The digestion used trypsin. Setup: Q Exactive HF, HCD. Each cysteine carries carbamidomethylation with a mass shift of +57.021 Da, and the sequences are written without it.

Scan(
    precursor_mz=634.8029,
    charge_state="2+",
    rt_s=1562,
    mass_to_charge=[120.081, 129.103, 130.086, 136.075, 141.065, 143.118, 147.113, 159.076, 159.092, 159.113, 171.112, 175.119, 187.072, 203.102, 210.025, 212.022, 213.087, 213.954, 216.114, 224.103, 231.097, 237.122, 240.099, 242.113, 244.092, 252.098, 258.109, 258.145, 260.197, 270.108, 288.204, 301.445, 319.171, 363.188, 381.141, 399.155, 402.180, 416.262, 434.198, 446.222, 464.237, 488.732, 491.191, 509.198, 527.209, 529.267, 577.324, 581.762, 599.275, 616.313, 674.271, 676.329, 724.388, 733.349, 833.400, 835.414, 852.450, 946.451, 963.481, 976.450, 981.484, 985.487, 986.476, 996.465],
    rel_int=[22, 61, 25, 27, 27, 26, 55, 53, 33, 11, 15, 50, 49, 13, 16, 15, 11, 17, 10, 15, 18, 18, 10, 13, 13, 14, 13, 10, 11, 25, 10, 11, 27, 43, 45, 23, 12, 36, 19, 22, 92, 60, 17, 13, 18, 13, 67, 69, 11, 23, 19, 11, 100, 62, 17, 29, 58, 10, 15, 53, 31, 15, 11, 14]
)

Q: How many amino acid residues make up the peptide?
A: It contains 11 residues.

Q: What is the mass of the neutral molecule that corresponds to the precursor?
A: 1267.591 Da, found by subtracting 1.00728 from the m/z and multiplying the difference by 2.

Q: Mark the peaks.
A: y6 at 724.388 | y4 at 464.237 | y5 at 577.324 | y1-18 at 129.103 | y7 at 852.450 | y1 at 147.113 | a2 at 159.076 | b2 at 187.072 | y3 at 363.188 | y8 at 981.484 | y7-17 at 835.414 | y1-17 at 130.086 | b3-18 at 270.108 | b4-18 at 399.155 | y4-18 at 446.222 | immonium F at 120.081 | internal TE at 231.097 | b5-18 at 527.209 | y8-18 at 963.481 | internal EQ at 258.109 | internal TE-28 at 203.102 | internal TE-18 at 213.087 | y2-18 at 258.145 | internal EQ-18 at 240.099

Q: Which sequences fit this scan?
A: EGTEQFITSEK
Est. probability: 0.99

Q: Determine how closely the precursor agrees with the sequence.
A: By calculation the m/z is 634.8039, which means an error of -1.5 ppm.

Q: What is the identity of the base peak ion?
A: m/z 724.388 is identified as y6, representing the last 6 residues (FITSEK), charge 1+.